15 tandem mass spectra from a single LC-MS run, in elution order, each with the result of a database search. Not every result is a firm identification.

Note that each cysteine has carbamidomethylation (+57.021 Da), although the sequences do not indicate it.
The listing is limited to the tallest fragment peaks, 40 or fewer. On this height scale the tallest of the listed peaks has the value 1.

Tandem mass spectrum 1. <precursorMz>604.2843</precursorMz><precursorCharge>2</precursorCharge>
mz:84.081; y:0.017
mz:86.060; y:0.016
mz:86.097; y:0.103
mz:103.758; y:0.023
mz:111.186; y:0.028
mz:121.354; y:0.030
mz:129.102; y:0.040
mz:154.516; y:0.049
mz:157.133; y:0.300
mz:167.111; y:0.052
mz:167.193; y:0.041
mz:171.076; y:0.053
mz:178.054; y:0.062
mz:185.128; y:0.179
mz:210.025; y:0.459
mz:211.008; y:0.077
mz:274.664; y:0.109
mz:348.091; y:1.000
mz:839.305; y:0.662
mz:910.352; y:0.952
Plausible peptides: {"AIIACSDDGSAK": 0.75}
Assignments:
| m/z | ion |
|---|---|
| 84.08 | imm. K-NH3 |
| 86.10 | imm. L/I |
| 129.10 | y(1)-H2O |
| 157.13 | a(2) |
| 185.13 | b(2) |
| 839.31 | y(8) |
| 910.35 | y(9) |

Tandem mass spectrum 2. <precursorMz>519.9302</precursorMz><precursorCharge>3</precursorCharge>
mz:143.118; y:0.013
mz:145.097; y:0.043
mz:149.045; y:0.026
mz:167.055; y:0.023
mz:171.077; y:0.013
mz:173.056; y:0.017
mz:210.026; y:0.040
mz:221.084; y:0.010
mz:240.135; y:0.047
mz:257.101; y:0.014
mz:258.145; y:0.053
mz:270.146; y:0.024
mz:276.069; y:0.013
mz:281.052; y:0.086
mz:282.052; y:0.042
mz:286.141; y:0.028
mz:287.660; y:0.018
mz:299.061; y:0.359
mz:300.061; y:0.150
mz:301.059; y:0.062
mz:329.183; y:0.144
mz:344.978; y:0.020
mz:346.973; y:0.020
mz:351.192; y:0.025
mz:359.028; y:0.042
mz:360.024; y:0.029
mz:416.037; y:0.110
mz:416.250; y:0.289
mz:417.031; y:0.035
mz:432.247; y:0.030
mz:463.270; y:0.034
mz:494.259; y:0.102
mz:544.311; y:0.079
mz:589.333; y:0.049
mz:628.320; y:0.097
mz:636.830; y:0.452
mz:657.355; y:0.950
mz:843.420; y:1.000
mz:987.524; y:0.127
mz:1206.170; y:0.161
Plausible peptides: unidentified

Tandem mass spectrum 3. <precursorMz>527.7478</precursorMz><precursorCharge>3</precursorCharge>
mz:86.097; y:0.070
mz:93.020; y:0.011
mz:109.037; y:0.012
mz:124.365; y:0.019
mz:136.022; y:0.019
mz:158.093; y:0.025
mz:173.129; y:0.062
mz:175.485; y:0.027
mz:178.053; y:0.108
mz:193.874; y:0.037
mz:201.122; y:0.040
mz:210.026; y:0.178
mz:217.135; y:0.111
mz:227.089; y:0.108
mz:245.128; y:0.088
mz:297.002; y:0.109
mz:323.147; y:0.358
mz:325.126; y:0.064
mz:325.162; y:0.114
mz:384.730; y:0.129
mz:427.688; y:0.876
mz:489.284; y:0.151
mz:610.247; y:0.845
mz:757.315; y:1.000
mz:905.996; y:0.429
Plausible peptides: not identified

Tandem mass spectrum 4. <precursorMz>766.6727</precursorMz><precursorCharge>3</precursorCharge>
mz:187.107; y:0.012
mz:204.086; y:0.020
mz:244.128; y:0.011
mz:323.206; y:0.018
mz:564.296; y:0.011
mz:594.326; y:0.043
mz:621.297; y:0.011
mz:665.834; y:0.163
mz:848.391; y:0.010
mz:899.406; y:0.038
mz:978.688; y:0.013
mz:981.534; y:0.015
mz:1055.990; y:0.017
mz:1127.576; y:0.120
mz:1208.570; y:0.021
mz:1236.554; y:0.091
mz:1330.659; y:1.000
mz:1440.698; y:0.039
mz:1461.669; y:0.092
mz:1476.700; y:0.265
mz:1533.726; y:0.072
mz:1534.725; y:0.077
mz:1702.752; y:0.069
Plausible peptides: no reliable match

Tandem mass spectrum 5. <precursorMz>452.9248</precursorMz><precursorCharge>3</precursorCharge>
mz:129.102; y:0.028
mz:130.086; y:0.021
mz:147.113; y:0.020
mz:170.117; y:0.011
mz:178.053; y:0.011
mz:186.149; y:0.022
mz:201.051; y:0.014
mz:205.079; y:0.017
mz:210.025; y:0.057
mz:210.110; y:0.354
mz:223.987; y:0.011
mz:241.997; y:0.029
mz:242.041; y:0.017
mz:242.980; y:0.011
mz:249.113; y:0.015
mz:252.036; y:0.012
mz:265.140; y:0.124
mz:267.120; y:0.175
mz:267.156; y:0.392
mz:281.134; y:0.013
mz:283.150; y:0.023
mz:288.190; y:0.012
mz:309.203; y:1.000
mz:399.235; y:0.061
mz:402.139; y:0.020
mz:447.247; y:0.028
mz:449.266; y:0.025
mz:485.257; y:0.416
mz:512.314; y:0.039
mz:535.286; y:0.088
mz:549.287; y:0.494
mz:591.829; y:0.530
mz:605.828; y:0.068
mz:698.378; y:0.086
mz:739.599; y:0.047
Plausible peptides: {"RLELADRDQLK": 0.85}
Mass error: +0.3 ppm; Explained intensity: 44%; Bonds covered: 6 of 10; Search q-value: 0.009
Assignments:
| m/z | ion |
|---|---|
| 129.10 | y(1)-H2O |
| 130.09 | y(1)-NH3 |
| 147.11 | y(1) |
| 399.24 | b(3) |
| 447.25 | parent-NH3+++ |
| 485.26 | b(8)++ |
| 512.31 | b(4) |
| 535.29 | y(9)-H2O++ |
| 549.29 | b(9)++ |
| 591.83 | y(10)-H2O++ |
| 605.83 | b(10)++ |
| 698.38 | b(6) |

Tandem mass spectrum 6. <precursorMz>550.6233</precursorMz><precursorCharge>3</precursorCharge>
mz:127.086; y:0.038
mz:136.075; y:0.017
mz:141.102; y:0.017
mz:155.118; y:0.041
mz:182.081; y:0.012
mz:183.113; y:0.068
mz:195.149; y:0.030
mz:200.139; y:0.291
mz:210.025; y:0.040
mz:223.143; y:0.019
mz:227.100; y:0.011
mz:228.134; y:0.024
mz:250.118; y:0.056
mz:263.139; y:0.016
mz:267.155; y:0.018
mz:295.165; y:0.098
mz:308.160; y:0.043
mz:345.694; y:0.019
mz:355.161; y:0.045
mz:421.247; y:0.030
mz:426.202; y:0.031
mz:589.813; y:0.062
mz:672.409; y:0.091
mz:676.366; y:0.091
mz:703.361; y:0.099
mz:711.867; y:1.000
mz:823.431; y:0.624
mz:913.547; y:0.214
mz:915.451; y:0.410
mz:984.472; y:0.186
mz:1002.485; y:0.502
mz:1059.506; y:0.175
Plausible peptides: unidentified

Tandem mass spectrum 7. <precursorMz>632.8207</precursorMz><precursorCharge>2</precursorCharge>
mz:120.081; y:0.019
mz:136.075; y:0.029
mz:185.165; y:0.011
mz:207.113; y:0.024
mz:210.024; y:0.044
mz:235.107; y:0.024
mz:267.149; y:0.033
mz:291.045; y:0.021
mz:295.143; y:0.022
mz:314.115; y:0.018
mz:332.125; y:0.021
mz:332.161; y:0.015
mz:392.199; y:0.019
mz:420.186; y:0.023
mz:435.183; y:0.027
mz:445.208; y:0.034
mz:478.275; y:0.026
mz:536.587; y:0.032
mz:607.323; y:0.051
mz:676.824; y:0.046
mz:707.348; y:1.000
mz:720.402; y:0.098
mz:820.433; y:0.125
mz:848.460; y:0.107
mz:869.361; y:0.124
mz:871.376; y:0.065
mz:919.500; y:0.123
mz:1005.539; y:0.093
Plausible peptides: {"EMALLPYAGSGR": 0.50}
Assignments:
| m/z | ion |
|---|---|
| 136.08 | imm. Y |
| 207.11 | int YA-CO |
| 235.11 | int YA |
| 314.12 | b(3)-H2O |
| 332.13 | b(3) |
| 332.16 | int PYA |
| 445.21 | b(4) |
| 707.35 | y(7) |
| 820.43 | y(8) |

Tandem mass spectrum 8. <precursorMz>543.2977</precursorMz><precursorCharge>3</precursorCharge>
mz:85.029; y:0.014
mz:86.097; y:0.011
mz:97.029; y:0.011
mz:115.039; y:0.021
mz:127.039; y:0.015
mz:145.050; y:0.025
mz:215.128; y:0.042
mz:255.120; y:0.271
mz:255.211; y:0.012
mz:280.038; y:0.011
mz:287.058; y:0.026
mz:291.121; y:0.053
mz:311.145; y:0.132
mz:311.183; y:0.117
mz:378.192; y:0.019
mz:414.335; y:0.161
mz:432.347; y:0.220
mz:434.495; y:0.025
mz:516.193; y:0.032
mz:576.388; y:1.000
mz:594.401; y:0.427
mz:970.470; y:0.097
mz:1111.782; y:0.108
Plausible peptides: none found

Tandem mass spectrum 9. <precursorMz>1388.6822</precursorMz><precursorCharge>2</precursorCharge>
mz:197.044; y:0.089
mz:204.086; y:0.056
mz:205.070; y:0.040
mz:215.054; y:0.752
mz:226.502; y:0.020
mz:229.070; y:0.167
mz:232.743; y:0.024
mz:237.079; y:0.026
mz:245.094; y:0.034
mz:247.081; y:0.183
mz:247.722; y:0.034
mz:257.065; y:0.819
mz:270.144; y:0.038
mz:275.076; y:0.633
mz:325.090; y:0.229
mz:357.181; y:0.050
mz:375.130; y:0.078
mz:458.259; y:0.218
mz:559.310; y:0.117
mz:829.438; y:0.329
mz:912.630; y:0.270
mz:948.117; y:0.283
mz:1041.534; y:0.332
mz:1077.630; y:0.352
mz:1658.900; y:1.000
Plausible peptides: not identified

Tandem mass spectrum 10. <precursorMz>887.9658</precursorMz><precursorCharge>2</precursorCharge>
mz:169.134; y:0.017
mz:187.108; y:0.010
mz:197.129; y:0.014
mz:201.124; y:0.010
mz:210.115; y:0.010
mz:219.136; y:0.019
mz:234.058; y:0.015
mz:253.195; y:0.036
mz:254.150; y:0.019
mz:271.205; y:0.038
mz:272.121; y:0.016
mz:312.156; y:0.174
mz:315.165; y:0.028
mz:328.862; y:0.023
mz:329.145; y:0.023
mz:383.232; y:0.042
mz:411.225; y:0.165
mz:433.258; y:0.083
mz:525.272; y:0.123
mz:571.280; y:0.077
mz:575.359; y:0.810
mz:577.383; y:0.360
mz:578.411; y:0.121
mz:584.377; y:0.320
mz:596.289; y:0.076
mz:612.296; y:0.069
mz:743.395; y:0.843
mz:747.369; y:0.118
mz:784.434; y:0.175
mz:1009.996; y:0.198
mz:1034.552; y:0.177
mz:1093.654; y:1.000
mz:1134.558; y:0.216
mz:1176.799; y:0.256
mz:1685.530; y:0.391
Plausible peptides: no reliable match

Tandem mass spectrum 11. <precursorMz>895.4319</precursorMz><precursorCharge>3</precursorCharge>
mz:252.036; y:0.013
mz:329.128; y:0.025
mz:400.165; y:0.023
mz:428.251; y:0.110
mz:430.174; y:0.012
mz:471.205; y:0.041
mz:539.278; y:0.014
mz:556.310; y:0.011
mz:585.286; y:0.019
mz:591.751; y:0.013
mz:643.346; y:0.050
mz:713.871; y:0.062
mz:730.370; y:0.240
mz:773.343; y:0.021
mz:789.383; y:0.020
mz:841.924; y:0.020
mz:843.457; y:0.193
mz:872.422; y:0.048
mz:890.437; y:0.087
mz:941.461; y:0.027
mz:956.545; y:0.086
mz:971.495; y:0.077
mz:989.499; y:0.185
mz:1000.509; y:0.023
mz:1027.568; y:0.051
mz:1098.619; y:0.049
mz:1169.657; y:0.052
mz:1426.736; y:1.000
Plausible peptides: unassigned

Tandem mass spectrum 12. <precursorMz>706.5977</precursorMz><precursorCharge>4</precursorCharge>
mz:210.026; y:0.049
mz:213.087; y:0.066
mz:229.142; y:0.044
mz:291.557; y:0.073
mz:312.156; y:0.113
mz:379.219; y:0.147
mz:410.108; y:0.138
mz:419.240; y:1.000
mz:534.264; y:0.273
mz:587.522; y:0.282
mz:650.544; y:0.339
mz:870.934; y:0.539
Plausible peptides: {"GFASIHESDMQLIPDVTTAYIDPFR": 0.60}
Assignments:
| m/z | ion |
|---|---|
| 213.09 | int PD |
| 312.16 | int PDV |
| 419.24 | y(3) |
| 534.26 | y(4) |
| 870.93 | b(16)++ |

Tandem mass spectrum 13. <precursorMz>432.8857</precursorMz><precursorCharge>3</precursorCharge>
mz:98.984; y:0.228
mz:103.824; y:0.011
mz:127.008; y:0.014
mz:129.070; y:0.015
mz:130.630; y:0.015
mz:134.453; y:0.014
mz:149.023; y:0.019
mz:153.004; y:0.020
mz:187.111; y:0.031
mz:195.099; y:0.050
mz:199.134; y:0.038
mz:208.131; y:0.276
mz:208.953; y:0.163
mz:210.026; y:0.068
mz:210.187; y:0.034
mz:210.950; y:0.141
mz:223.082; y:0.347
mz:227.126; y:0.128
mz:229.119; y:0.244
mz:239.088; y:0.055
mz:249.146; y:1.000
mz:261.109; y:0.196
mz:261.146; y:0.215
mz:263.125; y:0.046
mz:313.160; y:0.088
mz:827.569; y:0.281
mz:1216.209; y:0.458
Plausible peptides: no reliable match

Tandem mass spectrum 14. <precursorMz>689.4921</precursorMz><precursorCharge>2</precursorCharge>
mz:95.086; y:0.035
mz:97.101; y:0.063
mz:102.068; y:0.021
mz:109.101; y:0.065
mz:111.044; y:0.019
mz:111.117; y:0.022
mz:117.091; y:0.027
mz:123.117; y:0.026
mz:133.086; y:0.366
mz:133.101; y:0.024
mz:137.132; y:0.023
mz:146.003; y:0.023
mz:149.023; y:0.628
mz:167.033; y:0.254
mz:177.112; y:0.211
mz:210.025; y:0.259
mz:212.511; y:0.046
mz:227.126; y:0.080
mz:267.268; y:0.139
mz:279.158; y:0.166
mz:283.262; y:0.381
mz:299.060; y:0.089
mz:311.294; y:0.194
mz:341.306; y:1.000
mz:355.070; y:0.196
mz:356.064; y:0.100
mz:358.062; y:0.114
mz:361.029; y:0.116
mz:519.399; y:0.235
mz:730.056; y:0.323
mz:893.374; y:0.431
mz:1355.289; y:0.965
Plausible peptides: no confident match

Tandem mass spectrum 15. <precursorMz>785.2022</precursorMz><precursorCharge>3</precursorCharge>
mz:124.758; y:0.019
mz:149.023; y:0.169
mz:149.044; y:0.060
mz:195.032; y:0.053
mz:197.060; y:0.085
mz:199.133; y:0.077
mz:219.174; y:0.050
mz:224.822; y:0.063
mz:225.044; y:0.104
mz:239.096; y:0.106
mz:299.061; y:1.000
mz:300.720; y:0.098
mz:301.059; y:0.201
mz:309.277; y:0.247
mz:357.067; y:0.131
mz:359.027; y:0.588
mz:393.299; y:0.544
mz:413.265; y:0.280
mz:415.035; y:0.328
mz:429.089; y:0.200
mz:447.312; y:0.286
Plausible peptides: no peptide assigned

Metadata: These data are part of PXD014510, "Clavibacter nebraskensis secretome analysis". Sample species: Clavibacter nebraskensis NCPPB 2581. Conditions of this sample: material: bacterial secretome; strain: DOAB232 (weakly aggressive); medium: tomato xylem sap (non-host). Proteins were cut into peptides with trypsin. Acquisition was done on Q Exactive.